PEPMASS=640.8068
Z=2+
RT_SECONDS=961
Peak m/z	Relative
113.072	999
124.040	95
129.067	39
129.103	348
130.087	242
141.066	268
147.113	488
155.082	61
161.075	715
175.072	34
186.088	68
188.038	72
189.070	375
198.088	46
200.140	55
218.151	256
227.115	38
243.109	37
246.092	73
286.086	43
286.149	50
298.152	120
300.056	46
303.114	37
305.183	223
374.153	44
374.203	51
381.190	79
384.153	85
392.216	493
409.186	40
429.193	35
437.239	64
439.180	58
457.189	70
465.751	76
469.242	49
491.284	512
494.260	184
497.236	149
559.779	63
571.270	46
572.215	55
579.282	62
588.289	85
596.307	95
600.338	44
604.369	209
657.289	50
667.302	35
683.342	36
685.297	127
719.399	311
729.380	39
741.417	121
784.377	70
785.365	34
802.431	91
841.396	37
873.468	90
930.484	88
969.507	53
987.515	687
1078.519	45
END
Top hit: no peptide assigned
Neutral mass: 1279.599 Da

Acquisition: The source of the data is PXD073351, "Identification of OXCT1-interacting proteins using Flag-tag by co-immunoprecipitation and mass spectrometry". Sampled organism(s): Homo sapiens. Recorded for this sample: strain: Huh7; material: cells; extract: Flag immunoprecipitate, in-gel trypsin digest. Protein digestion was performed with trypsin. Which instrument and fragmentation? Q Exactive HF-X and HCD.